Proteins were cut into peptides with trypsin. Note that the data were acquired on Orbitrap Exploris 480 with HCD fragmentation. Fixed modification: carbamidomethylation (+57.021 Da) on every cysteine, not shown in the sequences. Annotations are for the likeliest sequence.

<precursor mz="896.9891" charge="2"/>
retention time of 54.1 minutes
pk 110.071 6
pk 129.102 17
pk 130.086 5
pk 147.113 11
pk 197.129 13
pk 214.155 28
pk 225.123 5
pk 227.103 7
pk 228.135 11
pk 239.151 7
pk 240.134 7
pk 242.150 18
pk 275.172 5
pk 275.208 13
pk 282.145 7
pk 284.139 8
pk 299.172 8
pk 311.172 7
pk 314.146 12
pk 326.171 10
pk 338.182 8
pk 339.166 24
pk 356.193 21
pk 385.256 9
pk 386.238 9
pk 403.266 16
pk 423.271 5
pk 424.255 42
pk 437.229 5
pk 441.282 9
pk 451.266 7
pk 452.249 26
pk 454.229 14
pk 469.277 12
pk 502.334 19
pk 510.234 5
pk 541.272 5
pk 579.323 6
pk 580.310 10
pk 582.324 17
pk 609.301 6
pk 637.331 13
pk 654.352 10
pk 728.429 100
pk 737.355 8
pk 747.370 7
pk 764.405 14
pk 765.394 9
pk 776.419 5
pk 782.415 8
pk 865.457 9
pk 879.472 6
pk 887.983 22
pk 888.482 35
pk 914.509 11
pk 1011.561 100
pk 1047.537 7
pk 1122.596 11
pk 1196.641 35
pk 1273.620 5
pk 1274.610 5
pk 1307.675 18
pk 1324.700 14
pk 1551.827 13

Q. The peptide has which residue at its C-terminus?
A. K, lysine.

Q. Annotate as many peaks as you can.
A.
y1-H2O: 129.102
y1-NH3: 130.086
y1: 147.113
a2: 214.155
b2-NH3: 225.123
int. PE: 227.103
int. VQ: 228.135
b2: 242.150
y2: 275.208
b3-NH3: 282.145
int. PW: 284.139
b3: 299.172
int. QGQ: 314.146
int. PEV: 326.171
b4-H2O: 338.182
b4-NH3: 339.166
b4: 356.193
y3-H2O: 385.256
y3-NH3: 386.238
y3: 403.266
a5: 441.282
b5-H2O: 451.266
b5-NH3: 452.249
int. PEVQ: 454.229
b5: 469.277
y4: 502.334
int. PWPE: 510.234
b6-H2O: 579.323
b6-NH3: 580.310
int. PEVQK: 582.324
int. PWPEV: 609.301
b7-NH3: 637.331
b7: 654.352
y6: 728.429
b8-H2O: 764.405
b8-NH3: 765.394
y14++: 776.419
b8: 782.415
b9: 879.472
parent-H2O++: 887.983
parent-NH3++: 888.482
y7: 914.509
y8: 1011.561
b10-H2O: 1047.537
y9-NH3: 1122.596
y10: 1196.641
b12-NH3: 1274.610
y11-NH3: 1307.675
y11: 1324.700
y14: 1551.827

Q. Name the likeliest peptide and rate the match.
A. {"QLGGIQGQPWPEVQKK": "99%"}

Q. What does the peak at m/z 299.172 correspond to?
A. For m/z 299.172, the assignment is b3: the first 3 residues (QLG), charge 1+.

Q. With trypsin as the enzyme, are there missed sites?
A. The count is 1, after K15.